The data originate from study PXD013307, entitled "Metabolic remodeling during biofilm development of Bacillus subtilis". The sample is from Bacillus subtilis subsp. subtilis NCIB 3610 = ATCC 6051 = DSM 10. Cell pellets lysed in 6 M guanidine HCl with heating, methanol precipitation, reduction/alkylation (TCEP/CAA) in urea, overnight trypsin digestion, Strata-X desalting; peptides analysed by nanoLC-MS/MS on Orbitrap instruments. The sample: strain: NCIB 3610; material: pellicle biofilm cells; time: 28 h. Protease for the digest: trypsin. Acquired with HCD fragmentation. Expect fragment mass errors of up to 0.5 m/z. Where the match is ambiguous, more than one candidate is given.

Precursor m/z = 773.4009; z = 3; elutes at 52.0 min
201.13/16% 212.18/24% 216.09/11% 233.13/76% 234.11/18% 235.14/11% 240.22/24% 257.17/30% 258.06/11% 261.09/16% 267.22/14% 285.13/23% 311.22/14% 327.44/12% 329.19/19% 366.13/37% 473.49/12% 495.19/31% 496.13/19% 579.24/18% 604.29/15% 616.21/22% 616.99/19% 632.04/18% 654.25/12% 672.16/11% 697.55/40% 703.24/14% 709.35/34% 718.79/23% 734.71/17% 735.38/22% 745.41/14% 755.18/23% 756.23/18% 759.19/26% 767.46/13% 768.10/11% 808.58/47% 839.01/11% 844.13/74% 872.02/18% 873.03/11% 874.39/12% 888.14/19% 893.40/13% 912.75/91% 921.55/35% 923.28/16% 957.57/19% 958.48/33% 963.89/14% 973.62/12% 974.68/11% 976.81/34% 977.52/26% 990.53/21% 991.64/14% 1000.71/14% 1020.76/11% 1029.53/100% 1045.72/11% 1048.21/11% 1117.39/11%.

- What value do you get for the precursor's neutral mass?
  Result 2317.181 Da; calc: (m/z − 1.00728) × 3.

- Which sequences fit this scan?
  DLHEHAVVADAVAAALRPFC[+57.0215]R
How sure: 99%

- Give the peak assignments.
  201.13 is a2, 366.13 is b3, 473.49 is y13 3+, 495.19 is b4, 579.24 is y4, 616.21 is y11 2+, 697.55 is y19 3+, 703.24 is b6, 709.35 is y13 2+, 735.38 is y5, 759.19 is y14 2+, 767.46 is prec-H2O 3+, 808.58 is y15 2+, 844.13 is y16 2+, 912.75 is y17 2+, 976.81 is y18 2+, 990.53 is y8, 991.64 is y8 13C, 1045.72 is y19 2+

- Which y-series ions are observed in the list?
  y4, y5, y8, y11, y13, y14, y15, y16, y17, y18 and y19.

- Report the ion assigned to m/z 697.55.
  The ion y19 3+ gives the peak at m/z 697.55; it corresponds to the last 19 residues (HEHAVVADAVAAALRPFCR), charge 3+.

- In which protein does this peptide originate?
  Isochorismate synthase DhbC (dhbC, P45744), residues 242 to 262.

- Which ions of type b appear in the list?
  b3, b4 and b6.